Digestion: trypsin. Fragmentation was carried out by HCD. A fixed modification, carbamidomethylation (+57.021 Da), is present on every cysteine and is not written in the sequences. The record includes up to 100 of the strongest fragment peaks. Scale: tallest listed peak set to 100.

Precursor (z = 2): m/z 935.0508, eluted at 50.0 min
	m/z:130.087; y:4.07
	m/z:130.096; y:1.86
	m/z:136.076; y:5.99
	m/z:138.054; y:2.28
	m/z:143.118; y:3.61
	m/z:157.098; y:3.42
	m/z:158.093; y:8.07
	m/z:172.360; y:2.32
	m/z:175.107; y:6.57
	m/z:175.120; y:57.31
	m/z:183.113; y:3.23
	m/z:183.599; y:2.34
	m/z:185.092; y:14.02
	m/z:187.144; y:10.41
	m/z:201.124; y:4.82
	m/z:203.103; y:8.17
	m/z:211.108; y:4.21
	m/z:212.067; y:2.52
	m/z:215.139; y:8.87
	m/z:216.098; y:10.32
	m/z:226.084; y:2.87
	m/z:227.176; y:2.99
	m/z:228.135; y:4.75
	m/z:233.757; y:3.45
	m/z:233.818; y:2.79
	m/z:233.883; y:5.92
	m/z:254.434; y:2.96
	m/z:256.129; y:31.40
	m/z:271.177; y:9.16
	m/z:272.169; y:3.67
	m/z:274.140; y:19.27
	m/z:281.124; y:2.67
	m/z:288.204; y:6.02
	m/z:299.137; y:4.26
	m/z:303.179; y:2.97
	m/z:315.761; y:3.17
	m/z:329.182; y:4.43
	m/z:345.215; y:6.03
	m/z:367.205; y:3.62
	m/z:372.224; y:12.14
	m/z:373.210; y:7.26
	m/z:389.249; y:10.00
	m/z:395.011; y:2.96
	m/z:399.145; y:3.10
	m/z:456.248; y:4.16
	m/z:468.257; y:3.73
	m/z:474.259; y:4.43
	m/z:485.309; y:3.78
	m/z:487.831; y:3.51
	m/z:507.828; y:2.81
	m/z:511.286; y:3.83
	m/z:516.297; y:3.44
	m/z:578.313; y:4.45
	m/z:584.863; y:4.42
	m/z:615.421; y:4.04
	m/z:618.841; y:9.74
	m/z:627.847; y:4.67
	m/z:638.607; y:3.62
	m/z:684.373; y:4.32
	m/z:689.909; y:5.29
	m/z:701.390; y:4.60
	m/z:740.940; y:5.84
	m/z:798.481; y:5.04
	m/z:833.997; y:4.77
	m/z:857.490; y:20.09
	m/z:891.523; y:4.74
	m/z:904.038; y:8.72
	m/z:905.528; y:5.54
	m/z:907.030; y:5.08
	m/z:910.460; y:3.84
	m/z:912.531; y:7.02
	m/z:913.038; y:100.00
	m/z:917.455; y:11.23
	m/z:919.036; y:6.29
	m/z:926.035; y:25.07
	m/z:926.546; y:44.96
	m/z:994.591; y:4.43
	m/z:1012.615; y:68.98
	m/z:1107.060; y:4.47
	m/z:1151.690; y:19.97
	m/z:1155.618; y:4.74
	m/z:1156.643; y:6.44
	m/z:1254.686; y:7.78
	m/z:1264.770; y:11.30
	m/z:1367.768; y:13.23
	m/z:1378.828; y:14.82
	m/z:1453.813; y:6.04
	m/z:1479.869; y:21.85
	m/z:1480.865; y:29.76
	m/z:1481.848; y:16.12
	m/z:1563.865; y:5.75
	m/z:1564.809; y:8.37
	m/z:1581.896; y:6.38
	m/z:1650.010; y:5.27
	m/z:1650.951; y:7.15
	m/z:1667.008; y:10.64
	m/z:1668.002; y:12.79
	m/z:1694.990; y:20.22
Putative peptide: TTAVTNLRPNSVLLTIR
Probability: 99%
Competing matches: none
Mods: none
Elemental formula: C81H145N25O25
Calculated monoisotopic mass: 1868.0843 Da
Precursor mass error: +1.4 ppm
Explained intensity: 69%
Bond coverage: 12 of 16
Order not fixed by the main ion series: N6-L7, P9-S11
Explained peaks:
m/z 175.120: y1
m/z 288.204: y2
m/z 389.249: y3
m/z 615.421: y5
m/z 1012.615: y9
m/z 584.863: y10^2
m/z 798.481: y14^2
m/z 1667.008: y15
m/z 833.997: y15^2
m/z 203.103: b2
m/z 274.140: b3
m/z 373.210: b4
m/z 474.259: b5
m/z 701.390: b7
m/z 857.490: b8
m/z 1155.618: b11
m/z 578.313: b11^2
m/z 1254.686: b12
m/z 627.847: b12^2
m/z 1367.768: b13
m/z 1480.865: b14
m/z 740.940: b14^2
m/z 1581.896: b15
m/z 1694.990: b16
m/z 158.093: y1-NH3
m/z 271.177: y2-NH3
m/z 372.224: y3-NH3
m/z 485.309: y4-NH3
m/z 994.591: y9-H2O
m/z 1151.690: y10-NH3
m/z 1264.770: y11-NH3
m/z 1378.828: y12-NH3
m/z 689.909: y12-NH3^2
m/z 1479.869: y13-NH3
m/z 185.092: b2-H2O
m/z 256.129: b3-H2O
m/z 456.248: b5-H2O
m/z 618.841: b12-H2O^2
m/z 1563.865: b15-H2O
m/z 175.107: a2
m/z 345.215: a4
m/z 926.035: parent-H2O^2
m/z 926.546: parent-NH3^2
m/z 183.113: int(VT-H2O)
m/z 187.144: int(LT-CO)
m/z 201.124: int(VT)
m/z 215.139: int(LT)
m/z 216.098: int(TN)
m/z 227.176: int(LL)
m/z 228.135: int(NL)
m/z 281.124: int(PNS-H2O)
m/z 299.137: int(PNS)
m/z 329.182: int(TNL)
m/z 511.286: int(PNSVL)
m/z 1668.002: y15 M+1